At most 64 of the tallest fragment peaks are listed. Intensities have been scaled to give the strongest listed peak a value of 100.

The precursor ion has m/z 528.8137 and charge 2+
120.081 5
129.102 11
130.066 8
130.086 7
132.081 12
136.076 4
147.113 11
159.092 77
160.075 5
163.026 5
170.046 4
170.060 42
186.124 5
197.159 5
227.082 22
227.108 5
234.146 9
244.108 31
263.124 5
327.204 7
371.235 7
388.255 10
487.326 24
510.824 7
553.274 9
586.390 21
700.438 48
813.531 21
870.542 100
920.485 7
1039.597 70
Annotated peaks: 147.11 -> y1; 388.26 -> y3; 487.33 -> y4; 586.39 -> y5; 700.44 -> y6; 813.53 -> y7; 870.54 -> y8; 244.11 -> b2; 129.10 -> y1-H2O; 130.09 -> y1-NH3; 371.24 -> y3-NH3; 553.27 -> b5-NH3; 327.20 -> LNV internal; 159.09 -> W immonium
Sequence: WGLNVVQLK, 0.99
Monoisotopic mass: 1055.6128 Da | Precursor error: +0.1 ppm | Explained intensity: 64% | Bond coverage: 7 of 8 | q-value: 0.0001 | Residues the ladder does not order: Q7-L8

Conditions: The study's record names Spodoptera frugiperda and Trichoplusia ni. Recorded for this sample: strain: High Five; material: cells; extract: tryptic peptides, high pH reversed-phase prefractionated; method: MaxQuant Andromeda peak list, HCD FTMS. The protease here was trypsin. The software merged each recognised isotope cluster into one peak at charge 1.